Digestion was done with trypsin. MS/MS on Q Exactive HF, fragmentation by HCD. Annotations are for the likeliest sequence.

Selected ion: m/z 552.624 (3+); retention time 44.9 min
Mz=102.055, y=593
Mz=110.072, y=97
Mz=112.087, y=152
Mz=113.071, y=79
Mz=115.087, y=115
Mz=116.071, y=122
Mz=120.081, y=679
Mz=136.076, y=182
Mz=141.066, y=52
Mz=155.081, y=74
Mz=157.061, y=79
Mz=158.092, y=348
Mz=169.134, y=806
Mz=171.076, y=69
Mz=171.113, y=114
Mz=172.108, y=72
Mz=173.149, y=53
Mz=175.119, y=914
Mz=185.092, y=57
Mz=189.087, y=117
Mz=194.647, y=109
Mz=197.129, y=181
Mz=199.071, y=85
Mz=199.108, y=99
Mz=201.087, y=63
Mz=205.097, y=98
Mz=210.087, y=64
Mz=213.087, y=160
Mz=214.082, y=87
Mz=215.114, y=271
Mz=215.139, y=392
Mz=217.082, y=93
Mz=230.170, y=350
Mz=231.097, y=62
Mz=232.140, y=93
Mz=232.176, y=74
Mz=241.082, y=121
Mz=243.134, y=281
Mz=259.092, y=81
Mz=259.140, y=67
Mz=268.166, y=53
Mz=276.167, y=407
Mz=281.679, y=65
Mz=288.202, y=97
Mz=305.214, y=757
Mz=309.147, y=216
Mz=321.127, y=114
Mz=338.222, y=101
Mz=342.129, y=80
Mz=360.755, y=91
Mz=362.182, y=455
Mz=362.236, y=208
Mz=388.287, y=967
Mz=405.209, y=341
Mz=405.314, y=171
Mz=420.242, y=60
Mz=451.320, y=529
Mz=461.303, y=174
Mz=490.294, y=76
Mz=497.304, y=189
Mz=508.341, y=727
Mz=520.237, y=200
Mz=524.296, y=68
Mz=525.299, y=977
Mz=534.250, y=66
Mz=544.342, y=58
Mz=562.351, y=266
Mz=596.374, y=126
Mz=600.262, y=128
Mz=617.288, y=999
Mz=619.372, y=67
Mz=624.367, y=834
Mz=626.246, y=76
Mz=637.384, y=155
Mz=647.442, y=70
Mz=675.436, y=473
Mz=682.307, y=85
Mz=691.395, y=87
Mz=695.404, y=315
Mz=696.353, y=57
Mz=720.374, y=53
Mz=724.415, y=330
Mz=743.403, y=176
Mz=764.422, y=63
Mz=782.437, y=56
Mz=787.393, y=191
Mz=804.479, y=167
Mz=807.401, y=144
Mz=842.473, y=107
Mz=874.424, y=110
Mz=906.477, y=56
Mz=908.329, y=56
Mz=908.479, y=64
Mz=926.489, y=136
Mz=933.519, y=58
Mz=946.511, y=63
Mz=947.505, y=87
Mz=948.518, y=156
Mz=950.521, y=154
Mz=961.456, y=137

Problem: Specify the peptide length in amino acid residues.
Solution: 13 residues in total.

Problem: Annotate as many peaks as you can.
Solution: 175.119: y1 +R; 276.167: y2 +T; 405.209: y3 +E; 520.237: y4 +D; 617.288: y5 +P; 309.147: y5^2; 787.393: y7 +GL; 874.424: y8 +S; 961.456: y9 +S; 362.236: b1 +(+304.21)-G; 525.299: b2 +Y; 624.367: b3 +V; 695.404: b4 +A; 782.437: b5 +S; 926.489: b7 +SG; 158.092: y1-NH3; 259.140: y2-NH3; 600.262: y5-NH3; 764.422: b5-H2O; 908.479: b7-H2O; 497.304: a2; 596.374: a3; 268.166: int. GLP; 342.129: int. PDE; 102.055: imm. E; 112.087: imm. R-NH3; 136.076: imm. Y; 305.214: whole tag

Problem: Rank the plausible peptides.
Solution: (+304.21)-GYVASSGLPDETR
Confidence in the match: confident, 99%